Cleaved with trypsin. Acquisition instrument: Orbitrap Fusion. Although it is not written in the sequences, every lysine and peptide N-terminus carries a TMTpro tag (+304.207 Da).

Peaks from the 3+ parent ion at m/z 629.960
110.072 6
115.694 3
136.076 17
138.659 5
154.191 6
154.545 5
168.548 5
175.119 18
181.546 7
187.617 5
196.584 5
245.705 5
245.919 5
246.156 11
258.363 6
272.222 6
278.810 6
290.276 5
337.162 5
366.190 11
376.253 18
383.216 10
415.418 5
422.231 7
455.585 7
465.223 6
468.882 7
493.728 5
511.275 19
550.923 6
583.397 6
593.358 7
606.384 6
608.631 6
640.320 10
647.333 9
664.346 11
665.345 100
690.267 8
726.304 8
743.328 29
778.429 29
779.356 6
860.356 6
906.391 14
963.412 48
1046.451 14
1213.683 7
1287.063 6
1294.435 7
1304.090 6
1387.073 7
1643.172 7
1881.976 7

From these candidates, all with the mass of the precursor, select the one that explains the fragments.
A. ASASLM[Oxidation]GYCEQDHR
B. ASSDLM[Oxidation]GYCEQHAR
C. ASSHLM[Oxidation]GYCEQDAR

Which one? B, ASSDLM[Oxidation]GYCEQHAR. b and y ions matched: 2 for A, 11 for B and 3 for C.

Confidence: very high
What each peak is: 110.072 (imm(H)), 136.076 (imm(Y)), 175.119 (y1), 246.156 (y2), 337.162 (int QHA), 366.190 (y3-NH3), 376.253 (b1), 383.216 (y3), 511.275 (y4), 608.631 (precursor-CH4SO+++), 640.320 (y5), 647.333 (b4-H2O), 665.345 (b4), 726.304 (y6-NH3), 743.328 (y6), 778.429 (b5), 906.391 (y7), 963.412 (y8), 1046.451 (y9-CH4SO)